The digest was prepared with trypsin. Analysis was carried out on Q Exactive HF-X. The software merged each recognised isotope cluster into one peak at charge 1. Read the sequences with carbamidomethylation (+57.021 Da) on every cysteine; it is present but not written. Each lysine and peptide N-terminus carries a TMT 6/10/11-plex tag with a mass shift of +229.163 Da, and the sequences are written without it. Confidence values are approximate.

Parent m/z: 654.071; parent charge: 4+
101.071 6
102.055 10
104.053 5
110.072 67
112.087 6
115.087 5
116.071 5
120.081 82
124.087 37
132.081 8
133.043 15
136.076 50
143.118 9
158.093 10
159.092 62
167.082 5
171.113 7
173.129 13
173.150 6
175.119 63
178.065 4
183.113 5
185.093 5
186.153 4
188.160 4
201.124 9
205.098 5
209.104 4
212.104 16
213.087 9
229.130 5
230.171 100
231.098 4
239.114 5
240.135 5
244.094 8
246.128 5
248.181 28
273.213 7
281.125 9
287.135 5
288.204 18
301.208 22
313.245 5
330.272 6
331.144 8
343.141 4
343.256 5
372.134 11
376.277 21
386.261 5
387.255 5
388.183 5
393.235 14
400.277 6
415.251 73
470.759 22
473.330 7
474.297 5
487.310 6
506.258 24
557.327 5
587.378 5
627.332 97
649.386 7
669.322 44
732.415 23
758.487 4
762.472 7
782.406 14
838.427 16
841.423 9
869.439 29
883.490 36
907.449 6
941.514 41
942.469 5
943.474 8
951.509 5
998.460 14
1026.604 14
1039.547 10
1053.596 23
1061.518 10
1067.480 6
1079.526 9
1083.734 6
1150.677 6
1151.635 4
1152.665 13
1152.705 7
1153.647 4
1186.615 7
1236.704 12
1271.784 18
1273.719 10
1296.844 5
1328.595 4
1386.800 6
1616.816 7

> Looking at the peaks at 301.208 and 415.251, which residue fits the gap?
The spacing comes out at 114.043. That corresponds to asparagine (N), residue mass 114.043.

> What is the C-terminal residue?
R (arginine).

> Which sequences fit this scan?
ANPDPNCCLGVFGLSLYTTER (almost certain, 99%)

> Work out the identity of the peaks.
y1+ +R (175.119), y4+ +TTE (506.258), y5+ +Y (669.322), y6+ +L (782.406), y7+ +S (869.439), y9+ +GL (1039.547), y10+ +F (1186.615), b1+ +A (301.208), b2+ +N (415.251), b4+ +PD (627.332), b6+ +PN (838.427), b7+ +C (998.460), b10+ +CLG (1328.595), y1-NH3+ (158.093), y2-NH3+ (287.135), y3-NH3+ (388.183), a1+ (273.213), a2+ (387.255), int CLG (331.144), int PNC (372.134), immonium E (102.055), immonium R-NH3 (112.087), immonium F (120.081), immonium C(cam) (133.043), immonium Y (136.076), intact tag (230.171)

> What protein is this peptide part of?
Transformer-2 protein homolog beta (TRA2B, P62995), residues 112 to 132.

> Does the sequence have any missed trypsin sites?
No, none.